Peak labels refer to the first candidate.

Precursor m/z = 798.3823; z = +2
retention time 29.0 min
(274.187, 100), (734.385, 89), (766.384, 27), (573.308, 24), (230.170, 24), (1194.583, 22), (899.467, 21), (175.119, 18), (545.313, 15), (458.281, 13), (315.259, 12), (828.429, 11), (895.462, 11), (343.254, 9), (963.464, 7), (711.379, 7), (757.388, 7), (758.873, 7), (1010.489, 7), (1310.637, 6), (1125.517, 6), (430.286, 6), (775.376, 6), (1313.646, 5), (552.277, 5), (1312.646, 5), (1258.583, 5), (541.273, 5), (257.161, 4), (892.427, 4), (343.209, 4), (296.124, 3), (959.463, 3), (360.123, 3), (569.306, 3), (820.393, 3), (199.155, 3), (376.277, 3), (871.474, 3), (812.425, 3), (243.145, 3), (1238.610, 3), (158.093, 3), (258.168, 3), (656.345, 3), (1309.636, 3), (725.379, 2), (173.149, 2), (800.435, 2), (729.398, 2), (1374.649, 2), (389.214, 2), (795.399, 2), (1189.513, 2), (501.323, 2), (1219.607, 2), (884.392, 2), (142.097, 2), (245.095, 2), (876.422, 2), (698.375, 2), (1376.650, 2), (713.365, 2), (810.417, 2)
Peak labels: 175.119 [y1+]; 274.187 [y2+]; 389.214 [y3+]; 775.376 [y7+]; 876.422 [y8+]; 343.254 [b1+]; 458.281 [b2+]; 573.308 [b3+]; 892.427 [b6+]; 963.464 [b7+]; 158.093 [y1-NH3+]; 257.161 [y2-NH3+]; 569.306 [y5-CH4SO+]; 711.379 [y7-CH4SO+]; 812.425 [y8-CH4SO+]; 959.463 [y9-CH4SO+]; 1189.513 [y11-CH4SO+]; 656.345 [b4-CH4SO+]; 757.388 [b5-CH4SO+]; 828.429 [b6-CH4SO+]; 899.467 [b7-CH4SO+]; 1258.583 [b10-CH4SO+]; 315.259 [a1+]; 430.286 [a2+]; 545.313 [a3+]; 766.384 [prec-CH4SO++]; 360.123 [internal PM(ox)D]; 230.170 [cleaved tag]
Assignment: (tmt)-IDDM(ox)TAAPM(ox)DVR
Confidence in the match: very strong
Also possible: none close
PTMs: a TMT 6/10/11-plex tag on the N-terminus, oxidation on M4 and oxidation on M9 | Molecular formula: C62[13C]4H111N16[15N]O24S2 | Theoretical neutral mass: 1594.7534 Da | Precursor mass error: -2.1 ppm | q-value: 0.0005 | From protein: Replication protein A 32 kDa subunit (Rpa2, Q63528) | Location: 94-105 | Taxon: Rattus norvegicus | Order taken from the database: P8-M9

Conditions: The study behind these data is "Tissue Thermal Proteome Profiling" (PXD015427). The biological material was derived from Rattus norvegicus. Proteins were proteolysed with trypsin. Spectra were recorded on Q Exactive using HCD fragmentation.